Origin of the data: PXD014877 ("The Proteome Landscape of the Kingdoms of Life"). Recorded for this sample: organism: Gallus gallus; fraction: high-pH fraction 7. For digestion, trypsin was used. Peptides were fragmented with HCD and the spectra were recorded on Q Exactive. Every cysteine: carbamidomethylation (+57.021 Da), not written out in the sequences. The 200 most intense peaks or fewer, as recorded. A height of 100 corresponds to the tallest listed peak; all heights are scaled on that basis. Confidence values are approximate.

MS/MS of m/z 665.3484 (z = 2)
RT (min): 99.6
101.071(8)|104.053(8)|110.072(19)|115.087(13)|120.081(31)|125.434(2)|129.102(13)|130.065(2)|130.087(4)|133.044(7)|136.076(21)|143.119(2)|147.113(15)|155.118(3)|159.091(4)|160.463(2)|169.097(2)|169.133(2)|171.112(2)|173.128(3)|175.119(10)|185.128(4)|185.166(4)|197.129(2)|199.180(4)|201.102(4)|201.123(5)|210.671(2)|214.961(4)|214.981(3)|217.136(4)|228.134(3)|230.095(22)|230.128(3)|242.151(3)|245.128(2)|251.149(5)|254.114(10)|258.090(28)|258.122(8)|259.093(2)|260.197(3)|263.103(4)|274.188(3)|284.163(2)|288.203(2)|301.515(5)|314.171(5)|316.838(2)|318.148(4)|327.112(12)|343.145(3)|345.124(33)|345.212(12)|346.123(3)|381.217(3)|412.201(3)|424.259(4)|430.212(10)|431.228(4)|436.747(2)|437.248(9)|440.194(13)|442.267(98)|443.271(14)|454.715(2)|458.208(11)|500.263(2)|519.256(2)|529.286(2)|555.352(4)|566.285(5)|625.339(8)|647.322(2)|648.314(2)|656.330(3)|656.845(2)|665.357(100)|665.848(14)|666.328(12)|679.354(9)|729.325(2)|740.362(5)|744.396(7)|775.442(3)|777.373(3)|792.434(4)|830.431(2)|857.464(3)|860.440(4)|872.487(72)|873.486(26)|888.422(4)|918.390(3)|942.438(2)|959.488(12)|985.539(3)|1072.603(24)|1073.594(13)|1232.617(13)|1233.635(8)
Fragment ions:
129.102  y1-H2O
130.087  y1-NH3
133.044  imm(C(cam))
136.076  imm(Y)
147.113  y1
173.128  internal SL-CO
201.123  internal SL
230.095  a2
258.090  b2
259.093  b2 isotope
318.148  internal PGY
327.112  b3-H2O
345.124  b3
345.212  y3
424.259  y4-H2O
430.212  a4
431.228  internal LPGY
436.747  y8^2
440.194  b4-H2O
442.267  y4
443.271  y4 isotope
458.208  b4
555.352  y5
625.339  internal PGYLPP
656.330  parent-H2O^2
656.845  parent-NH3^2
775.442  y7
872.487  y8
873.486  y8 isotope
888.422  b8
1072.603  y10
1232.617  y11
Top hit: PCSLPGYLPPTK
Conf.: 99%
Mods: only the fixed ones
Theoretical neutral mass: 1328.6799 Da
Mass error: +1.8 ppm
Explained intensity: 53%
Measured neutral mass: 1328.682 Da
Residues whose order the peaks leave open: G6-Y7, P10-T11